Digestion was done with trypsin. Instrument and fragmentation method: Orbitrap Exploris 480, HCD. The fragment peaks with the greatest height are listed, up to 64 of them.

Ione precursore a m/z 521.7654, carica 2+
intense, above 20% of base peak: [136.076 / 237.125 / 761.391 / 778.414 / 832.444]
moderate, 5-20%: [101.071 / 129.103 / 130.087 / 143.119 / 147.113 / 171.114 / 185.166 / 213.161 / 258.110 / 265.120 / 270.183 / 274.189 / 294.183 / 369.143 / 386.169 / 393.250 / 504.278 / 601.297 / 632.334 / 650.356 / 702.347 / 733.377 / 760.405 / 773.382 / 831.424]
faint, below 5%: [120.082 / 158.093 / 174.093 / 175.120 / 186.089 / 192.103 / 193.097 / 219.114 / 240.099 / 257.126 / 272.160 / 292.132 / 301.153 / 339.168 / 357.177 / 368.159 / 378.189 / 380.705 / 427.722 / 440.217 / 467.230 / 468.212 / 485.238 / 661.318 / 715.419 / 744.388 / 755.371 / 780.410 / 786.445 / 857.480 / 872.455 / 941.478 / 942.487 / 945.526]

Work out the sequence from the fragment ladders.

From precursor m/z 521.7654 and charge 2+, the neutral mass comes to 1041.516 Da.

y fragments, read from the C-terminus, starting with one water and one proton (19.018):
y1 147.113: +128.095 = K
y2 294.183: +147.070 = F
y3 393.250: +99.067 = V
y5 650.356: +257.106 = possibly A + W, or E + Q
y6 778.414: +128.058 = Q
y7 941.478: +163.064 = Y
Gap between the last y ion and the whole peptide (MH+): 101.05 = T

These singly charged ions give only part of the sequence: TYQ[257.106 Da]VFK.

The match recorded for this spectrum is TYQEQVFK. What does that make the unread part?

Gap 257.106 -> EQ (257.101)
Total: 1041.513 Da calculated, 1041.516 Da from the precursor.

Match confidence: 99%
Peak annotations: immonium Q = 101.071, immonium F = 120.082, y1-H2O = 129.103, y1-NH3 = 130.087, immonium Y = 136.076, y1 = 147.113, a2 = 237.125, internal QE-H2O = 240.099, internal QE = 258.110, b2 = 265.120, internal YQ = 292.132, y2 = 294.183, internal EQV-H2O = 339.168, internal EQV = 357.177, internal QEQ-H2O = 368.159, y6-H2O++ = 380.705, internal QEQ = 386.169, y3 = 393.250, internal QEQV = 485.238, y5 = 650.356, y6-H2O = 760.405, y6-NH3 = 761.391, y6 = 778.414, y7 = 941.478, y7 13C = 942.487
Likely interfering peptide: GLVATPDDVR, charge 2, m/z 521.78; its peaks: b2 = 171.114, y1 = 175.120, b3 = 270.183, y2 = 274.189, y5 = 601.297, y6 = 702.347, y7 = 773.382, y8 = 872.455